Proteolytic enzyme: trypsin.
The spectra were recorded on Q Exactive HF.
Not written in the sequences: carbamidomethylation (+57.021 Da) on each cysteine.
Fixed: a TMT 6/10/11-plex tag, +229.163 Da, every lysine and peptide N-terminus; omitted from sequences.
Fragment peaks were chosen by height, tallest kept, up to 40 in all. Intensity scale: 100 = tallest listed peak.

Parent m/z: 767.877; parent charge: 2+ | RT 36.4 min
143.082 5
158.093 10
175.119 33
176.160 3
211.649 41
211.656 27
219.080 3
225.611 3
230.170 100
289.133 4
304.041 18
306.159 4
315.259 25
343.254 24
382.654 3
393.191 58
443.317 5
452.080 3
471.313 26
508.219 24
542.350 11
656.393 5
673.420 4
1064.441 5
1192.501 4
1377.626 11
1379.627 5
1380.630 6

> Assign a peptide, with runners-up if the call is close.
  IQANQQDDSMR - high

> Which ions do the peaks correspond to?
y1 175.119, y2 306.159, y3 393.191, y4 508.219, y9 1064.441, y10 1192.501, b1 343.254, b2 471.313, b3 542.350, b4 656.393, y1-NH3 158.093, y2-NH3 289.133, a1 315.259, a2 443.317, int. SM 219.080, tag ion 230.170